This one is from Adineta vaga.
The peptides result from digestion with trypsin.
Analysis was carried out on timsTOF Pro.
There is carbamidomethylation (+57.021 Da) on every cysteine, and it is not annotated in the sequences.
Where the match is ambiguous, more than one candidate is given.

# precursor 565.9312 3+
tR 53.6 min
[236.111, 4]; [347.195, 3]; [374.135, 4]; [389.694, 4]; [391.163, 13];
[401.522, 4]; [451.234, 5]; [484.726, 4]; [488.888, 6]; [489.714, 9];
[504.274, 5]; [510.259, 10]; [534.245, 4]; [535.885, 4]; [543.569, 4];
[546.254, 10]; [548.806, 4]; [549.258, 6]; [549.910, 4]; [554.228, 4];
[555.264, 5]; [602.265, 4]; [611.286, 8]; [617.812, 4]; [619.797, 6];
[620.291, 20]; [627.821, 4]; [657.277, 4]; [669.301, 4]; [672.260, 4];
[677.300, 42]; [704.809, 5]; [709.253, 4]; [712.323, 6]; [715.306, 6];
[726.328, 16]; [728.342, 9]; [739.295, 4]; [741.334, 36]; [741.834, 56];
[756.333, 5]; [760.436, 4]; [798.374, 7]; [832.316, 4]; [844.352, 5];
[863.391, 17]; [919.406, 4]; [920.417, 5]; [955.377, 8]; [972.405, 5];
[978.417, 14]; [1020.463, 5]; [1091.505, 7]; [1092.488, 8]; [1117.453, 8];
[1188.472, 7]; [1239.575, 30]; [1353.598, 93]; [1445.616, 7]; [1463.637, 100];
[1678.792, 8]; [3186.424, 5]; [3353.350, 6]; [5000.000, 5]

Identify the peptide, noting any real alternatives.
TLQDFLDHSEYAEK
Certainty: 99%

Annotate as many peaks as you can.
y3 347.195, int QDF 391.163, y8^2 489.714, y4 510.259, y9^2 546.254, y10-17^2 611.286, y10^2 619.797, y11^2 677.300, y6 726.328, y12^2 741.334, y12^2 13C 741.834, y7 863.391, y8 978.417, y9 1091.505, y11 1353.598, y12-18 1463.637

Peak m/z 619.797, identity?
At m/z 619.797: y10^2, corresponding to the last 10 residues (FLDHSEYAEK), charge 2+.

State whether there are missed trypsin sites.
None.

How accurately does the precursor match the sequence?
Against the calculated m/z of 565.9335, the error is -4.1 ppm.